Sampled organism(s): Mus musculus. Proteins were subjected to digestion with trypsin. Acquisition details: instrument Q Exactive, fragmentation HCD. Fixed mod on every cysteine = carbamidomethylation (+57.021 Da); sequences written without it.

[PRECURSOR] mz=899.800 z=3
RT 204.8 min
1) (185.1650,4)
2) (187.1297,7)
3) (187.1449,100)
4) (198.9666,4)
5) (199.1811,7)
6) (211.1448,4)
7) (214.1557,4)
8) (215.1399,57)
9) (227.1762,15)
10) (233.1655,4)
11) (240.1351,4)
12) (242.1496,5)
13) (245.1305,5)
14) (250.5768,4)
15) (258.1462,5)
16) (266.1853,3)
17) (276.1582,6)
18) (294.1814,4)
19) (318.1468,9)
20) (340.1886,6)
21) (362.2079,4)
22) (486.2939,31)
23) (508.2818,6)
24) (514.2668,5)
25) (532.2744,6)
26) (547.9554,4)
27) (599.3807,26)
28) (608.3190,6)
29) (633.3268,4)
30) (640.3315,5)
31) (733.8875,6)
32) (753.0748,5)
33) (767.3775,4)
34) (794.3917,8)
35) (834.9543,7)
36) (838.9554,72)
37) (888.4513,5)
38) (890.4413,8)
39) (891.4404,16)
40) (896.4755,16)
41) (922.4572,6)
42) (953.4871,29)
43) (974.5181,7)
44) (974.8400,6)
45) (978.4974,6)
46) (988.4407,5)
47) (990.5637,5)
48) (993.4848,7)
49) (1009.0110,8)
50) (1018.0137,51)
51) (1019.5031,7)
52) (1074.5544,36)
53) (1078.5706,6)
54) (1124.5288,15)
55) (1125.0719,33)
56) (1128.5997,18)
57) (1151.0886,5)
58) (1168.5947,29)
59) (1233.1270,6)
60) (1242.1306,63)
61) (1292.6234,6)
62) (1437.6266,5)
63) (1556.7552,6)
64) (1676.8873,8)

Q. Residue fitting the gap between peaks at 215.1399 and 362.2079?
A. Gap 147.0680: phenylalanine (F), residue mass 147.0684.

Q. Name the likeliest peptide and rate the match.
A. TIFSTLENDPLFARSYGADLPLEK
Est. probability: 99%

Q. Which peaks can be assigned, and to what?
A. a2 at 187.1449; int. PL at 211.1448; b2 at 215.1399; y2-H2O at 258.1462; y2 at 276.1582; int. PLE at 340.1886; b3 at 362.2079; y4 at 486.2939; b5-H2O at 532.2744; y5 at 599.3807; y13++ at 733.8875; y15++ at 838.9554; b8-H2O at 888.4513; y16++ at 896.4755; y17++ at 953.4871; y18-H2O++ at 1009.0110; y18++ at 1018.0137; y19++ at 1074.5544; y20++ at 1125.0719; y21++ at 1168.5947; y22-H2O++ at 1233.1270; y22++ at 1242.1306